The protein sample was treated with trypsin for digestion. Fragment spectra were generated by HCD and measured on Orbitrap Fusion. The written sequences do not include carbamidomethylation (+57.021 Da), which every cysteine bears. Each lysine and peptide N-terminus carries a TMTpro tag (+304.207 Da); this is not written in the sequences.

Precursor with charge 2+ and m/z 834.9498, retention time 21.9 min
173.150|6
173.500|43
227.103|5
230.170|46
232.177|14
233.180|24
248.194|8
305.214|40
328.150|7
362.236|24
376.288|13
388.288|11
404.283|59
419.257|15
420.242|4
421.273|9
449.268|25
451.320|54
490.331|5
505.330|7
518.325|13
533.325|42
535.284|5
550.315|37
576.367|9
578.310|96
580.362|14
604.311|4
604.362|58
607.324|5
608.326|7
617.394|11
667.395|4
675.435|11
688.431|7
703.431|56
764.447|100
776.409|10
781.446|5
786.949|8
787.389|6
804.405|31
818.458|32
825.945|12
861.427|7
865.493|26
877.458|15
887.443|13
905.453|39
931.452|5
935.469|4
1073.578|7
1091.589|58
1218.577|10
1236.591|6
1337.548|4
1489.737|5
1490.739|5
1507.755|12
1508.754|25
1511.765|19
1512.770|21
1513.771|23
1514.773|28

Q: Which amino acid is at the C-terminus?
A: K = lysine.

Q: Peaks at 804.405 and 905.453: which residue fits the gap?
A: The gap comes to 101.048. The residue that fits is threonine (T), residue mass 101.048.

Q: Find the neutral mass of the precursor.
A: 1667.885 Da, calculated as (m/z − 1.00728) × 2.

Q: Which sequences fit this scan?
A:
1) GSEPETPSEK, 99%

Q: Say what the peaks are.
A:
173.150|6 [unknown]
173.500|43 [unknown]
227.103|5 [EP internal]
230.170|46 [unknown]
232.177|14 [unknown]
233.180|24 [unknown]
248.194|8 [unknown]
305.214|40 [intact tag]
328.150|7 [PET internal]
362.236|24 [b_1]
376.288|13 [unknown]
388.288|11 [unknown]
404.283|59 [unknown]
419.257|15 [unknown]
420.242|4 [unknown]
421.273|9 [a_2]
449.268|25 [b_2]
451.320|54 [y_1]
490.331|5 [unknown]
505.330|7 [unknown]
518.325|13 [unknown]
533.325|42 [unknown]
535.284|5 [unknown]
550.315|37 [a_3]
576.367|9 [unknown]
578.310|96 [b_3]
580.362|14 [y_2]
604.311|4 [unknown]
604.362|58 [unknown]
607.324|5 [unknown]
608.326|7 [unknown]
617.394|11 [unknown]
667.395|4 [y_3]
675.435|11 [unknown]
688.431|7 [unknown]
703.431|56 [unknown]
764.447|100 [y_4]
776.409|10 [a_5]
781.446|5 [unknown]
786.949|8 [unknown]
787.389|6 [unknown]
804.405|31 [b_5]
818.458|32 [unknown]
825.945|12 [p-H2O(2+)]
861.427|7 [unknown]
865.493|26 [y_5]
877.458|15 [a_6]
887.443|13 [b_6-H2O]
905.453|39 [b_6]
931.452|5 [unknown]
935.469|4 [unknown]
1073.578|7 [y_7-H2O]
1091.589|58 [y_7]
1218.577|10 [b_9]
1236.591|6 [unknown]
1337.548|4 [unknown]
1489.737|5 [unknown]
1490.739|5 [unknown]
1507.755|12 [unknown]
1508.754|25 [unknown]
1511.765|19 [unknown]
1512.770|21 [unknown]
1513.771|23 [unknown]
1514.773|28 [unknown]